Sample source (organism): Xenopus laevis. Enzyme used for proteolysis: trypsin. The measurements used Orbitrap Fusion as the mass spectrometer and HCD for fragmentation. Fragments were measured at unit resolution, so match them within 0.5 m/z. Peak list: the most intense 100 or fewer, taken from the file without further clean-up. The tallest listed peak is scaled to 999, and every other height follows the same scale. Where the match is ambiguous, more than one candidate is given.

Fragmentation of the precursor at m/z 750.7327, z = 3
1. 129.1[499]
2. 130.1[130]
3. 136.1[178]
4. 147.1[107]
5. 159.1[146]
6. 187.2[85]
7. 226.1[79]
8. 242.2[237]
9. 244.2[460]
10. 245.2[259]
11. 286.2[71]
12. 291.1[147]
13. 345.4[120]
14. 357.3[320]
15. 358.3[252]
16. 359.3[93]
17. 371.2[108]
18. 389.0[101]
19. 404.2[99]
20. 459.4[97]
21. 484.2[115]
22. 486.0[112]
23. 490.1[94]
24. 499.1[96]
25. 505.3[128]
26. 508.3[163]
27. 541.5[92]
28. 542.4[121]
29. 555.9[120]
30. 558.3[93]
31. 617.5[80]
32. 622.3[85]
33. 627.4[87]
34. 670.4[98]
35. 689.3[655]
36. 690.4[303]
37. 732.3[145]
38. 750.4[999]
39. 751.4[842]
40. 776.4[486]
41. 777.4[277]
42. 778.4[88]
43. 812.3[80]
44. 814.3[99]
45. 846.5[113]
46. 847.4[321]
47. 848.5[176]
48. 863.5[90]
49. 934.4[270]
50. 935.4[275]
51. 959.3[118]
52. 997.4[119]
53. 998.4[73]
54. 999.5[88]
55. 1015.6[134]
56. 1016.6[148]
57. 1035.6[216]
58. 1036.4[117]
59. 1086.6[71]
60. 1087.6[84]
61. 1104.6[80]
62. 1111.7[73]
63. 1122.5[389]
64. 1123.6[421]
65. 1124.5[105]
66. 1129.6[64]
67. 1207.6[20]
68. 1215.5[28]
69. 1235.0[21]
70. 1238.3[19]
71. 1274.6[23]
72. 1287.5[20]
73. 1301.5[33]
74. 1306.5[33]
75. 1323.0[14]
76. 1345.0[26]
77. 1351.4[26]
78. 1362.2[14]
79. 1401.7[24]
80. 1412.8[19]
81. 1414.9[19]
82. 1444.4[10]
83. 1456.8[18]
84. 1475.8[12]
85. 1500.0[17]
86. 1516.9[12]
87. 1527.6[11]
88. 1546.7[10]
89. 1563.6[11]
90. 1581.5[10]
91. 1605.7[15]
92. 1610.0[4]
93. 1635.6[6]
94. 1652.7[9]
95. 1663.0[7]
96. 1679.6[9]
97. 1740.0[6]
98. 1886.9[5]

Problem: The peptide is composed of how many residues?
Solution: Length: 23 residues.

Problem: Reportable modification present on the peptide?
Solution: Negative.

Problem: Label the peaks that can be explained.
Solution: [(147.1, "y1"), (291.1, "y3"), (404.2, "y4"), (505.3, "y5"), (689.3, "y7"), (345.4, "y7^2+"), (776.4, "y8"), (847.4, "y9"), (934.4, "y10"), (1035.6, "y11"), (1122.5, "y12"), (242.2, "b2"), (371.2, "b3"), (484.2, "b4"), (286.2, "b5^2+"), (670.4, "b6"), (814.3, "b8"), (508.3, "b10^2+"), (1215.5, "b12"), (129.1, "y1-18"), (997.4, "b10-18"), (555.9, "b11-18^2+"), (1456.8, "b15-18"), (690.4, "y7 iso1"), (777.4, "y8 iso1"), (848.5, "y9 iso1"), (1036.4, "y11 iso1")]

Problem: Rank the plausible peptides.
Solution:
#1 LKEISVGSNSISTSASPSTLSGK, probability 99%